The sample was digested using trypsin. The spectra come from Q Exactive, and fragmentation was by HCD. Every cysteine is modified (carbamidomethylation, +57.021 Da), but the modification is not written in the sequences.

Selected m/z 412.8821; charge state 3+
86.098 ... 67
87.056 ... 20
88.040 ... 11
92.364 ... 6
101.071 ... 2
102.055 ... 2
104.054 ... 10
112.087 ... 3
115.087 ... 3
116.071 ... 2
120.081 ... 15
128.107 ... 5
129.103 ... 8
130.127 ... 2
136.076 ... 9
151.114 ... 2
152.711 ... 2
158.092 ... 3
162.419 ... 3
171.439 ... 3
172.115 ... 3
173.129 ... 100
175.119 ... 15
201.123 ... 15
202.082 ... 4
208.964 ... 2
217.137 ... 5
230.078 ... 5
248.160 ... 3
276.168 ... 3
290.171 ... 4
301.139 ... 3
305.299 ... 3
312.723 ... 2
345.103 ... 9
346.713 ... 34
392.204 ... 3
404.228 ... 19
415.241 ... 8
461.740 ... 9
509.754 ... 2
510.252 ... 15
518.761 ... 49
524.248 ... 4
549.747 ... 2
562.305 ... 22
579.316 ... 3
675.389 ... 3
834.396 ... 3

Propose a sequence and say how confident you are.
SLNDDIFRTR (very high)

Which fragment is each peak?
{"86.098": "Imm-L/I", "87.056": "Imm-N", "88.040": "Imm-D", "112.087": "Imm-R-NH3", "120.081": "Imm-F", "158.092": "y1-NH3", "173.129": "a2", "175.119": "y1", "201.123": "b2", "202.082": "internal ND-CO", "230.078": "internal ND", "276.168": "y2", "290.171": "y4++", "345.103": "internal NDD", "346.713": "y5++", "404.228": "y6++", "415.241": "y3-NH3", "461.740": "y7++", "509.754": "y8-H2O++", "510.252": "y8-NH3++", "518.761": "y8++", "562.305": "y4-NH3", "675.389": "y5-NH3"}

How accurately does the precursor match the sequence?
The m/z should be 412.8826 in theory, so the error is -1.1 ppm.

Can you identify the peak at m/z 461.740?
For m/z 461.740, the assignment is y7++: the last 7 residues (DDIFRTR), charge 2+.

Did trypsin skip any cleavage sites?
1; cleavage was missed after R8.

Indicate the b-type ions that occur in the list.
b2.